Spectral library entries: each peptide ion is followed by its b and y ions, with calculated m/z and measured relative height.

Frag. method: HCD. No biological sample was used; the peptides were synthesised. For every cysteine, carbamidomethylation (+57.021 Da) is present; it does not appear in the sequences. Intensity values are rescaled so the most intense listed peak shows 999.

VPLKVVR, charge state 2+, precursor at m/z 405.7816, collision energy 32
175.12   340 "y1"
197.13   110 "b2"
251.18   40 "y4^2"
274.19   80 "y2"
307.72   50 "y5^2"
356.25   999 "y6^2"
373.26   280 "y3"
438.31   50 "b4"
501.35   869 "y4"
537.38   30 "b5"
614.43   759 "y5"
711.49   400 "y6"

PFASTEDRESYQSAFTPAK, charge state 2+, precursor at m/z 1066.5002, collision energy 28
315.20   999 "y3"
416.25   272 "y4"
748.31   91 "b7"
909.40   182 "b16^2"

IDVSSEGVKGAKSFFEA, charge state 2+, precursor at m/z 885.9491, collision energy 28
219.10   125 "y2"
229.12   500 "b2"
328.19   250 "b3"
366.17   250 "y3"
415.22   187 "b4"
600.27   62 "y5"
629.84   62 "b13^2"
631.29   125 "b6"
678.84   125 "y13^2"
688.31   187 "b7"
703.37   187 "b14^2"
722.36   437 "y14^2"
728.36   187 "y6"
771.89   999 "y15^2"
776.90   312 "b15^2"
787.38   187 "b8"
829.41   312 "y16^2"
841.43   687 "b16^2"
856.42   437 "y8"
984.51   437 "y9"
1043.54   250 "b11"
1083.58   62 "y10"
1140.60   375 "y11"
1171.63   187 "b12"
1258.66   62 "b13"
1269.65   125 "y12"
1356.68   125 "y13"
1405.73   187 "b14"
1443.71   125 "y14"

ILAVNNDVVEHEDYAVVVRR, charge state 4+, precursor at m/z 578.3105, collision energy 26
175.12   20 "y1"
227.18   380 "b2"
298.21   100 "b3"
397.28   10 "b4"
431.77   60 "y7^2"
489.28   20 "y8^2"
491.26   10 "y12^3"
524.28   30 "y13^3"
553.80   20 "y9^2"
562.63   10 "y14^3"
600.64   60 "y15^3"
622.33   80 "y10^2"
638.65   509 "y16^3"
671.68   330 "y17^3"
686.85   140 "y11^2"
695.36   999 "y18^3"
733.05   210 "y19^3"
736.39   270 "y12^2"
740.39   10 "b7"
785.92   140 "y13^2"
843.43   110 "y14^2"
862.53   10 "y7"
900.46   120 "y15^2"
957.48   250 "y16^2"
1007.01   20 "y17^2"

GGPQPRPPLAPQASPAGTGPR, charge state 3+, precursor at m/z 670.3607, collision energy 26
297.16   70 "b6^2"
328.18   110 "y7^2"
329.19   20 "y3"
340.16   50 "b4"
371.70   40 "y8^2"
450.76   20 "b9^2"
471.24   10 "y10^2"
486.27   130 "b10^2"
487.26   50 "y5"
519.77   999 "y11^2"
534.80   60 "b11^2"
555.29   60 "y12^2"
558.30   30 "y6"
593.32   40 "b6"
598.83   100 "b12^2"
634.35   160 "b13^2"
655.35   430 "y7"
677.86   120 "b14^2"
708.88   40 "y15^2"
742.38   240 "y8"
813.42   270 "y9"
835.46   260 "y17^2"
899.49   20 "y18^2"
900.51   90 "b9"
941.48   60 "y10"
971.54   719 "b10"
1038.53   110 "y11"
1196.65   10 "b12"
1267.69   10 "b13"
1354.72   20 "b14"

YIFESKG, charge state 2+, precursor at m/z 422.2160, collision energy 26
204.13   80 "y2"
277.15   170 "b2"
284.14   20 "y5^2"
291.17   290 "y3"
340.68   10 "y6^2"
420.21   90 "y4"
567.28   999 "y5"
680.36   130 "y6"

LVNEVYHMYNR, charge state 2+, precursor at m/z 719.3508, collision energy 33
175.12   360 "y1"
213.16   340 "b2"
289.16   130 "y2"
327.20   260 "b3"
360.67   110 "y5^2"
452.23   180 "y3"
456.25   280 "b4"
491.73   80 "y7^2"
583.27   290 "y4"
613.27   210 "y9^2"
662.81   130 "y10^2"
720.32   669 "y5"
883.39   999 "y6"
982.46   340 "y7"
1111.50   200 "y8"
1225.54   579 "y9"

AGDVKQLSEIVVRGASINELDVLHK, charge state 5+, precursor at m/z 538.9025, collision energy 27
129.07   289 "b2"
147.11   155 "y1"
244.09   355 "b3"
248.67   67 "y4^2"
284.17   222 "y2"
300.16   67 "b6^2"
343.16   67 "b4"
362.72   178 "y6^2"
397.26   133 "y3"
400.22   155 "b8^2"
427.24   44 "y7^2"
464.74   89 "b9^2"
471.26   89 "b5"
484.26   200 "y8^2"
496.32   244 "y4"
517.63   111 "y14^3"
521.28   89 "b10^2"
550.65   289 "y15^3"
575.33   44 "b17^3"
584.32   67 "y10^2"
588.34   444 "y16^3"
599.31   400 "b6"
611.35   999 "y5"
613.34   133 "b18^3"
631.36   178 "y17^3"
656.36   400 "b19^3"
660.37   222 "y18^3"
698.06   67 "y19^3"
698.40   200 "b13^2"
712.40   111 "b7"
724.44   466 "y6"
726.91   111 "b14^2"
762.43   111 "b15^2"
775.94   133 "y14^2"
799.43   89 "b8"
805.95   178 "b16^2"
816.47   67 "y22^3"
825.47   289 "y15^2"
853.48   289 "y7"
862.49   133 "b17^2"
882.01   178 "y16^2"
919.51   111 "b18^2"
928.47   133 "b9"
946.53   67 "y17^2"
967.52   244 "y8"
990.05   44 "y18^2"

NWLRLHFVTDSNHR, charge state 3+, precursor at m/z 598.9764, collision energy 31
175.12   255 "y1"
257.13   21 "y4^2"
301.13   85 "b2"
312.18   42 "y2"
365.17   64 "y6^2"
410.73   617 "b6^2"
414.21   21 "b3"
414.70   42 "y7^2"
426.22   42 "y3"
484.27   531 "b7^2"
488.24   85 "y8^2"
513.25   361 "y4"
533.80   170 "b8^2"
556.77   42 "y9^2"
570.31   85 "b4"
584.32   42 "b9^2"
628.28   255 "y5"
641.84   42 "b10^2"
683.40   170 "b5"
691.36   106 "y11^2"
729.33   999 "y6"
747.90   489 "y12^2"
820.46   425 "b6"
828.40   468 "y7"
840.94   42 "y13^2"
967.53   42 "b7"
975.46   191 "y8"

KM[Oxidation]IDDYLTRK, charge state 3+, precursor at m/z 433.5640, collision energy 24
147.11   40 "y1"
202.63   40 "y3^2"
252.63   10 "b4^2"
259.18   170 "y4^2"
276.14   20 "b2"
303.21   50 "y2"
310.14   20 "b5^2"
340.71   859 "y5^2"
389.22   20 "b3"
391.67   10 "b6^2"
398.22   220 "y6^2"
404.26   999 "y3"
455.74   30 "y7^2"
504.25   130 "b4"
512.28   150 "y8^2"
517.35   689 "y4"
576.79   100 "b9^2"
585.79   430 "y9^2"
619.28   879 "b5"
680.41   70 "y5"
782.34   470 "b6"
795.44   30 "y6"
895.42   20 "b7"
910.46   40 "y7"